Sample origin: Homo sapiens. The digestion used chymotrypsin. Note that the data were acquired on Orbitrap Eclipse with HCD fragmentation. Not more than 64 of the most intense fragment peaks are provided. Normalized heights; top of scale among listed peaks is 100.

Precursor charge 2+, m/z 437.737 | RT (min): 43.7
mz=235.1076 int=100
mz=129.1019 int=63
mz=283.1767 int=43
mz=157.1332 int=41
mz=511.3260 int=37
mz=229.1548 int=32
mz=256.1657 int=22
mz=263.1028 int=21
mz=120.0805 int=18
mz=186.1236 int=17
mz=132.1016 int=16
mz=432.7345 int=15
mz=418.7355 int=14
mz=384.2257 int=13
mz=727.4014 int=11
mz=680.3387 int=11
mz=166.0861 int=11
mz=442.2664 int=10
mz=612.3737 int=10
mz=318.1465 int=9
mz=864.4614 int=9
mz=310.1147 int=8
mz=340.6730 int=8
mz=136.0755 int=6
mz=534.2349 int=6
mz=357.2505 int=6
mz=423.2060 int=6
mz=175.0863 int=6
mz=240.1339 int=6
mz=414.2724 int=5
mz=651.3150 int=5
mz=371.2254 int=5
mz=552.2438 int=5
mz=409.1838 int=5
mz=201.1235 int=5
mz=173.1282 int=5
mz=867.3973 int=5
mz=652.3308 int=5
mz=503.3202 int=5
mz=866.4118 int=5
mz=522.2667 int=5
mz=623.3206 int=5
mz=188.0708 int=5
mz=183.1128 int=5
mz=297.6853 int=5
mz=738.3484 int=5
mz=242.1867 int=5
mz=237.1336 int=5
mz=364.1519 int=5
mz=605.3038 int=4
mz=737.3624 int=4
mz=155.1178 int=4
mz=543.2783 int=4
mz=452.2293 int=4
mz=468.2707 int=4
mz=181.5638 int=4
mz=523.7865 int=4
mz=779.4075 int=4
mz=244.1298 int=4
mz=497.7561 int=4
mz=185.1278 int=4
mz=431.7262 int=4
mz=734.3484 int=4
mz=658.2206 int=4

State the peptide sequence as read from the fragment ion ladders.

The precursor ion (m/z 437.737, charge 2+) has a neutral mass of 873.459 Da.

y ladder, read from the C-terminal end, beginning with water plus a proton (19.018):
y1 132.1016: +113.0838 = L/I
y2 229.1548: +97.0532 = P
y3 357.2505: +128.0957 = K
y4 414.2724: +57.0219 = G
y5 511.3260: +97.0536 = P
y6 612.3737: +101.0477 = T
MH+ - last y ion: 262.09 = a gap that fits D + F, or M + M (order open)

Start at 1.007 (a proton) and follow the b series from the N-terminus:
b2 263.1028: +262.0955 = a gap that fits D + F, or M + M (order open)
b3 364.1519: +101.0491 = T

What the steps support is [gap 262.0955]TPGKPL; they leave the rest open. Read L as L or I.

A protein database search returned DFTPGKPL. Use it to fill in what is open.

262.0955 Da is DF, whose residues add up to 262.095.
The whole peptide comes to 873.460 Da, against 873.459 measured.

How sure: confident, 99%
Annotated peaks: 132.1016 y1; 229.1548 y2; 357.2505 y3; 414.2724 y4; 511.3260 y5; 256.1657 y5^2; 612.3737 y6; 263.1028 b2; 364.1519 b3; 297.6853 y6-H2O^2; 235.1076 a2; 283.1767 internal PGK; 384.2257 internal TPGK; 120.0805 imm. F